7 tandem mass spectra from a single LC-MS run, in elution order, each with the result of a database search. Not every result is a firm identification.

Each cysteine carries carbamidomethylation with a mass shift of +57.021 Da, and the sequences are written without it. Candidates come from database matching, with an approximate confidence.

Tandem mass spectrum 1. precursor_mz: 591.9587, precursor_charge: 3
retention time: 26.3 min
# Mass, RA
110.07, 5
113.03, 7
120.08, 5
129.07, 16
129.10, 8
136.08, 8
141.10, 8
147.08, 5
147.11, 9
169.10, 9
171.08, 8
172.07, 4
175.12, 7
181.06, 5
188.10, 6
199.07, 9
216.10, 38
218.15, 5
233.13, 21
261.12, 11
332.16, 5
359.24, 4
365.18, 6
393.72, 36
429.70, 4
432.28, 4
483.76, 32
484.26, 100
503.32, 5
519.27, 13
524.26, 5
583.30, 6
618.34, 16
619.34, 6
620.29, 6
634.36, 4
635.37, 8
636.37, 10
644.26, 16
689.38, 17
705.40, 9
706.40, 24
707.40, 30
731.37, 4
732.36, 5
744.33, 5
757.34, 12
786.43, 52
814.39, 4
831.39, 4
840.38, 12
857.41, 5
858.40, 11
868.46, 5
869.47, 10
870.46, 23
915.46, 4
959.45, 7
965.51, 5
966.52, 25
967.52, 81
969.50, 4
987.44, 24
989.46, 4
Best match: AGDREDITEPAVCALR picked at isotope +1
Estimated probability: 99%
Modified residues: only the fixed ones
Formula: C72H121N23O27S
Fragment annotation:
129.07: b2
175.12: y1
216.10: a3
359.24: y3
393.72: y7++
429.70: b8++
519.27: y4
618.34: y5
644.26: b6
689.38: y6
757.34: b7
786.43: y7
814.39: y14-NH3++
840.38: b8-H2O
858.40: b8
915.46: y8
959.45: a9
987.44: b9

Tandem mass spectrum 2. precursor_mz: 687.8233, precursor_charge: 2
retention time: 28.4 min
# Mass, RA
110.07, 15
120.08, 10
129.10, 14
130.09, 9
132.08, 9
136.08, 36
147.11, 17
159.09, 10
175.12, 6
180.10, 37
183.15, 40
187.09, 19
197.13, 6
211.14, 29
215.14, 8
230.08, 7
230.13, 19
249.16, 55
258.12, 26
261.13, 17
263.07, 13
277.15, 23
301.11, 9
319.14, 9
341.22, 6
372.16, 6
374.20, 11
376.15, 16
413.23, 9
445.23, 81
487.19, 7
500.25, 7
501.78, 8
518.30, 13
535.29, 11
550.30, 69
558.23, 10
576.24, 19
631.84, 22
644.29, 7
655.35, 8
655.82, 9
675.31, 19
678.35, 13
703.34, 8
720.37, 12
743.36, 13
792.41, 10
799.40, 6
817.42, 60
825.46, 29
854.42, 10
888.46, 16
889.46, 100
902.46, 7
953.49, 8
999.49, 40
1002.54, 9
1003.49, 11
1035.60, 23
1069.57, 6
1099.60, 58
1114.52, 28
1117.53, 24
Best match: IM(+15.99)DPNIVGAEHY
Estimated probability: 60%
Fragment annotation:
110.07: immonium H
136.08: immonium Y
197.13: b2-CH4SO
261.13: b2
319.14: y2
376.15: b3
500.25: y9++
558.23: y5-H2O
576.24: y5
655.82: precursor-CH4SO++
675.31: y6
799.40: b7
999.49: y9
1114.52: y10

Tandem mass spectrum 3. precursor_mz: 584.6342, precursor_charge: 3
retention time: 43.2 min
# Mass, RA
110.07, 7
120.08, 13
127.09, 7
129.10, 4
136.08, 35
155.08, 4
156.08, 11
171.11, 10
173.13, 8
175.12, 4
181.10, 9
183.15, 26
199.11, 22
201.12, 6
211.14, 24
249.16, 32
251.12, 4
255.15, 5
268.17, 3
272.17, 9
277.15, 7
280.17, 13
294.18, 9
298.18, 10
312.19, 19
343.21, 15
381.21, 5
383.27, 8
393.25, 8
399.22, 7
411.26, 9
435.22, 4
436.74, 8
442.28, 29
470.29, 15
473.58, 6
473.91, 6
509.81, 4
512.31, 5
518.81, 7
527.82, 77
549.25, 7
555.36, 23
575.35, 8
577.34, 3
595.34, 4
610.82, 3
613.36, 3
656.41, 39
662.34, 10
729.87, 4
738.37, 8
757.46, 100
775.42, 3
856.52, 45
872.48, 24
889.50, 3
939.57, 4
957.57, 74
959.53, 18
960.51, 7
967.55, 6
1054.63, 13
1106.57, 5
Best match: LYGPTNFSPIINHAAH
Estimated probability: 98%
Modified residues: none
Formula: C81H118N22O22
Specificity: one end was not made by the enzyme
Fragment annotation:
110.07: immonium H
120.08: immonium F
136.08: immonium Y
156.08: y1
249.16: a2
277.15: b2
435.22: y4
436.74: y8++
473.58: y13+++
473.91: y13+++ isotope
549.25: y5
610.82: y11++
662.34: y6
738.37: y14++
775.42: y7
872.48: y8
1106.57: y10

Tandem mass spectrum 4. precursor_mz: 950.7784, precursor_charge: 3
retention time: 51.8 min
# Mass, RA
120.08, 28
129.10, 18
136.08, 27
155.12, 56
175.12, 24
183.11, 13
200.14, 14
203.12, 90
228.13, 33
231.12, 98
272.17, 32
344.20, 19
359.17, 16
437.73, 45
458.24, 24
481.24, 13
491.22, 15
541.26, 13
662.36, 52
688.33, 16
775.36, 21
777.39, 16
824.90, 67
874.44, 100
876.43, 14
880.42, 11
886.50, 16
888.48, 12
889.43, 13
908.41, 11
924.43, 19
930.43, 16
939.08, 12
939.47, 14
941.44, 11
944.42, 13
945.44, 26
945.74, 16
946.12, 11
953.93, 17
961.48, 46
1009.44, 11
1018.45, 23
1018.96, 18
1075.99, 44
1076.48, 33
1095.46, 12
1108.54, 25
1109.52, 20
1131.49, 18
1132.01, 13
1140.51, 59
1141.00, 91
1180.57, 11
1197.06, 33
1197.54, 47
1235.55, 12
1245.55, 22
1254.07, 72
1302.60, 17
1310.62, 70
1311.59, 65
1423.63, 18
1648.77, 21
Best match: VMINLEDEEEPKDEAFSPDGGYIPR
Estimated probability: 99%
Modified residues: none
Formula: C124H188N30O45S
Specificity: one end was not made by the enzyme
Fragment annotation:
120.08: immonium F
136.08: immonium Y
175.12: y1
200.14: internal IN-CO
203.12: a2
228.13: internal IN
231.12: b2
272.17: y2
344.20: b3
359.17: internal MIN
437.73: y8++
458.24: b4
481.24: y9++
541.26: internal PKDEA
662.36: y6
688.33: internal PKDEAF
777.39: y7
824.90: y15++
874.44: y8
880.42: y16-H2O++
889.43: y16++
945.44: b16++
953.93: y17++
961.48: y9
1018.45: y18++
1075.99: y19++
1108.54: y10
1131.49: y20-H2O++
1140.51: y20++
1141.00: y20++ isotope
1197.06: y21++
1245.55: y22-NH3++
1254.07: y22++
1310.62: y23++
1423.63: y13
1648.77: y15

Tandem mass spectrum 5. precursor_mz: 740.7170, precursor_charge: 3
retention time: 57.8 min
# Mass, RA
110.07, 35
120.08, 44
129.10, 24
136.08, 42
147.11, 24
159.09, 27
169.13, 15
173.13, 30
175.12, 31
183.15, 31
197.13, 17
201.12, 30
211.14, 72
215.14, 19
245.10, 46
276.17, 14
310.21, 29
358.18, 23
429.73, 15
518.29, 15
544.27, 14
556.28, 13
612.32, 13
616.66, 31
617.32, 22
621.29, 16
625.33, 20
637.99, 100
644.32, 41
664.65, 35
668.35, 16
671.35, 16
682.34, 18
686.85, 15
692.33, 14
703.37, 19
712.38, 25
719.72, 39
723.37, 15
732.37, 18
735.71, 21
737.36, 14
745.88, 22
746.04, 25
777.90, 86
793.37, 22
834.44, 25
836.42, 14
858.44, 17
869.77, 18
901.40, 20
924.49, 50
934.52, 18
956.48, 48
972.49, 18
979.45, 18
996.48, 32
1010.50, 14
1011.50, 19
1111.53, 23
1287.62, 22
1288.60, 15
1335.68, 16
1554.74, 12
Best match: SLFDIAHTPGVAADLGHIETR
Estimated probability: 60%
Fragment annotation:
110.07: immonium H
120.08: immonium F
173.13: a2
175.12: y1
201.12: b2
276.17: y2
518.29: y4
668.35: y13++
712.38: y6
745.88: b15-H2O++
1010.50: y19++
1011.50: y9
1335.68: y13

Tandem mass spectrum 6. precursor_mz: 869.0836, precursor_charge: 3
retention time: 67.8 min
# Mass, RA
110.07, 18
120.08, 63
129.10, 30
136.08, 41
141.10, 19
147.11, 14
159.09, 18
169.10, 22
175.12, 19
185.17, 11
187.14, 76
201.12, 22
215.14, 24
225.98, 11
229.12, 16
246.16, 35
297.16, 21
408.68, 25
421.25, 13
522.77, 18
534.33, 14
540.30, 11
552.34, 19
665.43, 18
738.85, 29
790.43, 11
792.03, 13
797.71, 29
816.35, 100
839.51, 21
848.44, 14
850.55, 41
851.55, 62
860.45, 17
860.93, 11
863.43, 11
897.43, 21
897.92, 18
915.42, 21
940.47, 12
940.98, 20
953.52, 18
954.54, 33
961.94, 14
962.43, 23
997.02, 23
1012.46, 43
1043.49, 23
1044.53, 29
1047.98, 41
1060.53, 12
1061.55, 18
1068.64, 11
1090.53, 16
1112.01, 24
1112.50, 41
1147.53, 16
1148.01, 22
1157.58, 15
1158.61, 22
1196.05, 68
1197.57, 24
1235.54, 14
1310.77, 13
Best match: TLPAQATEYAFAYIQVPQDDDAR with a sodium ion in place of a proton (+21.982 Da); the site is not settled
Estimated probability: 90%
Fragment annotation:
120.08: immonium F
136.08: immonium Y
141.10: internal PA-CO
169.10: internal PA
175.12: y1
187.14: a2
215.14: b2
246.16: y2
297.16: internal PAQ
408.68: y7++
797.71: y21+++
816.35: y7
915.42: y8
961.94: y16++
1012.46: y17++
1043.49: y9
1047.98: y18++
1112.01: y19++
1147.53: y20++
1196.05: y21++
1197.57: b11-H2O

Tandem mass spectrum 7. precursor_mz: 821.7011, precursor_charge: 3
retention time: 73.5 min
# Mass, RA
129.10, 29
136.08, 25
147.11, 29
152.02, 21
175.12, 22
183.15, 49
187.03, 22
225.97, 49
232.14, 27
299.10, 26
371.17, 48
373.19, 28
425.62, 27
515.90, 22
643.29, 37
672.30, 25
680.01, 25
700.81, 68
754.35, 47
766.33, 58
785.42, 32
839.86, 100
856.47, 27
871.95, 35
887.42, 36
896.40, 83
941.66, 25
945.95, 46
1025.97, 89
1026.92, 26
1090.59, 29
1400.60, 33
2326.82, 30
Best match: SDPLCVLFMN(+0.98)SSGPHWCEIGR
Estimated probability: 90%
Modified residues: deamidation on N10
Formula: C106H159N29O33S3
Fragment annotation:
175.12: y1
232.14: y2
371.17: internal PLC
373.19: internal LCV
643.29: y11++
672.30: b6
700.81: y12++
754.35: y19+++
766.33: y13++
839.86: y14++
896.40: y15++
945.95: y16++
1400.60: y12

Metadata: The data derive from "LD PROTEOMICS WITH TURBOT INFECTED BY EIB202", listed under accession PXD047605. The sample was obtained from Scophthalmus maximus. Recorded for this sample: material: liver lipid droplets; time: 48 hours post-injection; treatment: PBS injection (control). The protease here was trypsin. For these measurements the instrument was Q Exactive HF and fragmentation was done by HCD.